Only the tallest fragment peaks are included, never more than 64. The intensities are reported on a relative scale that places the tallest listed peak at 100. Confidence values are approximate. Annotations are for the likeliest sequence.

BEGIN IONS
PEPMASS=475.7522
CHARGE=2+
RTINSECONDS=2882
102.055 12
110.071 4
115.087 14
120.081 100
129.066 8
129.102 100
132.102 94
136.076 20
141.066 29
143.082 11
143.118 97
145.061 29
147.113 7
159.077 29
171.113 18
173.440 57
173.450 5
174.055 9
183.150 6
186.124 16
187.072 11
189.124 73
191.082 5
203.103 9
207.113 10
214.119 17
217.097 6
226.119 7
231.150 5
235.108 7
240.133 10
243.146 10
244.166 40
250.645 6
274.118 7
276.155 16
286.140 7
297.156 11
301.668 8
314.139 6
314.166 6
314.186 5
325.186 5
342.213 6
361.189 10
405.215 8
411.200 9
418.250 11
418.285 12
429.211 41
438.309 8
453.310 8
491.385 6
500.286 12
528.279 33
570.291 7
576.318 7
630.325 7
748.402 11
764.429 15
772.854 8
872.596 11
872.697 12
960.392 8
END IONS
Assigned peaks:
mz,ion
132.102,y1 +I
189.124,y2 +G
276.155,y3 +S
764.429,y7
187.072,b2 +GE
429.211,b4 +KN
528.279,b5 +V
171.113,y2-H2O
405.215,y4-H2O
297.156,b3-H2O
411.200,b4-H2O
159.077,a2
500.286,a5
342.213,internal KNV
361.189,internal NVF
102.055,imm. E
120.081,imm. F
Candidate peptides:
1. GEKNVFSGI (99%)
Elemental formula: C42H67N11O14
Calculated mass: 949.4869 Da
Backbone bonds with an ion: 6 of 8
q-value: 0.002
From protein: Plasma membrane calcium-transporting ATPase 4 (ATP2B4, P23634)
Protein positions: 983-991
Organism: Homo sapiens
Measured neutral mass: 949.490 Da
Residues whose order the peaks leave open: G1-E2, K3-N4

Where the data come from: The sample originates from Homo sapiens. Enzyme field: none; sample not digested. Data acquired on Orbitrap Fusion.